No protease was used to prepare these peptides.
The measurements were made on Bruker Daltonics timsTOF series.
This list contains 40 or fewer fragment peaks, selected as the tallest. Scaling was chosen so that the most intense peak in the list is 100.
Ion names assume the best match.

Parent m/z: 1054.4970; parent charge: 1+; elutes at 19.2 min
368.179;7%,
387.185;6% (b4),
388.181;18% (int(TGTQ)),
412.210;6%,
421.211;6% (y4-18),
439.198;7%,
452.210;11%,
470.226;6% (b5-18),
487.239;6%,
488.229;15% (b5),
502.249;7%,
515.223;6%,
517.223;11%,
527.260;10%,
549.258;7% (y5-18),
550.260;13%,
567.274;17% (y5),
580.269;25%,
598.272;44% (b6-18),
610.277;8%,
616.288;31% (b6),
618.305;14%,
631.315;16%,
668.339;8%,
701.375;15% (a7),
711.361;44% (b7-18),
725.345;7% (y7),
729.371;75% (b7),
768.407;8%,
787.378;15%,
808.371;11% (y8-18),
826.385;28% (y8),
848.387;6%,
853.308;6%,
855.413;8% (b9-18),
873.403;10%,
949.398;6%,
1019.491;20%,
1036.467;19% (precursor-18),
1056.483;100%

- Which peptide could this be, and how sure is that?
  EVTGTQIGSY, firm, 99%

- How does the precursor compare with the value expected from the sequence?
  Taking 1054.5051 as the calculated m/z, the error equals -7.7 ppm.

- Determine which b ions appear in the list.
  b4, b5, b6 and b7.

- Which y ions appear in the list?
  y5, y7 and y8.